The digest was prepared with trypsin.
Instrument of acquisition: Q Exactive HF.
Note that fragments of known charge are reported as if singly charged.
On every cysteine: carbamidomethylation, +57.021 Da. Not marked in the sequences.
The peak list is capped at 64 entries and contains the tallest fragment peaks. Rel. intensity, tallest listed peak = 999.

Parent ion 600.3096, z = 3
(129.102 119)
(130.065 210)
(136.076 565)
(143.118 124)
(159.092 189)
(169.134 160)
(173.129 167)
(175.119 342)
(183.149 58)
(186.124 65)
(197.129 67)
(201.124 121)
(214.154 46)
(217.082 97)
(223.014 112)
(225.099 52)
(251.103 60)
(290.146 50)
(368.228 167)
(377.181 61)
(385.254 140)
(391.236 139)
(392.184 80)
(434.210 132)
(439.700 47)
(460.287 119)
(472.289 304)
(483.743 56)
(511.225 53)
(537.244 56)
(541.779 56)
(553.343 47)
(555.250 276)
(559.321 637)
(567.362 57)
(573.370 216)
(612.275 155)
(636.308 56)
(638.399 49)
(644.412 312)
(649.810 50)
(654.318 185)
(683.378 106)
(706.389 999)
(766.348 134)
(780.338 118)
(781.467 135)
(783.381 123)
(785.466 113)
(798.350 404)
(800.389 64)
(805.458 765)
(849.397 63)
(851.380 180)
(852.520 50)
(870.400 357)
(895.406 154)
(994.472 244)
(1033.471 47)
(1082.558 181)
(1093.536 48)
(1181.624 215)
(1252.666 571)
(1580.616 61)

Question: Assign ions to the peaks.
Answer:
* 159.092 = imm W
* 169.134 = PV-CO internal
* 175.119 = y1
* 197.129 = PV internal
* 368.228 = y3-NH3
* 385.254 = y3
* 439.700 = b8-NH3 2+
* 472.289 = y4
* 511.225 = b5
* 559.321 = y5
* 612.275 = b6
* 706.389 = y6
* 780.338 = b7-H2O
* 798.350 = b7
* 805.458 = y7
* 895.406 = b8
* 994.472 = b9
* 1093.536 = b10

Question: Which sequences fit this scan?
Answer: TGNTHTWPVVFSSPIR
Confidence in the match: 0.99

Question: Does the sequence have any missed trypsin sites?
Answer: No, none.

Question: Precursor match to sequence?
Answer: The theoretical m/z is 600.3127, which gives an error of -5.1 ppm.